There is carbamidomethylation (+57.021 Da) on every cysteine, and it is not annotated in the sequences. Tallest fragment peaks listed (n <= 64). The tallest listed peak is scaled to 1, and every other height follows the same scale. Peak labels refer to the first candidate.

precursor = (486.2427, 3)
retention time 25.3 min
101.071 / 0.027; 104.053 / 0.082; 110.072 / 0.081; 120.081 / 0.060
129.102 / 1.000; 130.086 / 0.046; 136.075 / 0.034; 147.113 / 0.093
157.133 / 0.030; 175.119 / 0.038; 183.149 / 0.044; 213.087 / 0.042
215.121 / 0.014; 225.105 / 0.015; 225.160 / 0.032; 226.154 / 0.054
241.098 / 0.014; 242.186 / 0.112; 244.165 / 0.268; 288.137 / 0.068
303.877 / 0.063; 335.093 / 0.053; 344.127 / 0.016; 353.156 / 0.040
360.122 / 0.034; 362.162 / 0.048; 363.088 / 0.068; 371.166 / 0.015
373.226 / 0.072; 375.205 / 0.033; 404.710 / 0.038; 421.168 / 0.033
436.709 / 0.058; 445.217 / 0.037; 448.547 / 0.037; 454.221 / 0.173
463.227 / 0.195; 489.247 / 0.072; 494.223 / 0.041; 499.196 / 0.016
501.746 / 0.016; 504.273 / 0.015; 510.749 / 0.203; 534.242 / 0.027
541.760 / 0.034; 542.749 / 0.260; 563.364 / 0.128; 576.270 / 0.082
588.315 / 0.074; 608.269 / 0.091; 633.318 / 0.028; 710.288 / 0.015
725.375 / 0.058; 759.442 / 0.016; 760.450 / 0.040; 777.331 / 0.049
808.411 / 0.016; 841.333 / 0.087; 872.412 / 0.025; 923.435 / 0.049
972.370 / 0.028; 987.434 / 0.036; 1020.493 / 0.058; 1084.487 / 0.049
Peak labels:
104.053	Imm-M
110.072	Imm-H
129.102	y1-H2O
130.086	y1-NH3
147.113	y1
225.160	b2-NH3
226.154	y2-H2O
242.186	b2
244.165	y2
344.127	int MPD
360.122	int PDM(ox)
373.226	b3
375.205	y3
404.710	y7-CH4SO²⁺
436.709	y7²⁺
448.547	y11³⁺
489.247	y4
494.223	y8²⁺
499.196	int DM(ox)HV
510.749	y9-CH4SO²⁺
541.760	b9²⁺
542.749	y9²⁺
576.270	y10-CH4SO²⁺
588.315	y5
608.269	y10²⁺
710.288	int PDM(ox)HVN
725.375	y6
808.411	y7-CH4SO
872.412	y7
923.435	y8-CH4SO
987.434	y8
1020.493	y9-CH4SO
1084.487	y9
Call: LKMPDM(ox)HVNMPK - 99%
Chemical formula: C62H105N17O17S3 | Explained intensity: 68% | Backbone bonds with an ion: 11 of 11 | Protein match: Neuroblast differentiation-associated protein AHNAK (AHNAK, Q09666) | Residues: 3281-3292 | Residues whose order the peaks leave open: none

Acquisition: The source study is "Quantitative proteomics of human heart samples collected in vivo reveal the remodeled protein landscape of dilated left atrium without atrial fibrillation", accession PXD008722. Sample from Homo sapiens. Recorded for this sample: material: right atrium biopsy; clinical group: mitral valve regurgitation; fraction: 5. The proteins had been digested by trypsin. Fragment spectra were generated by HCD and measured on Q Exactive.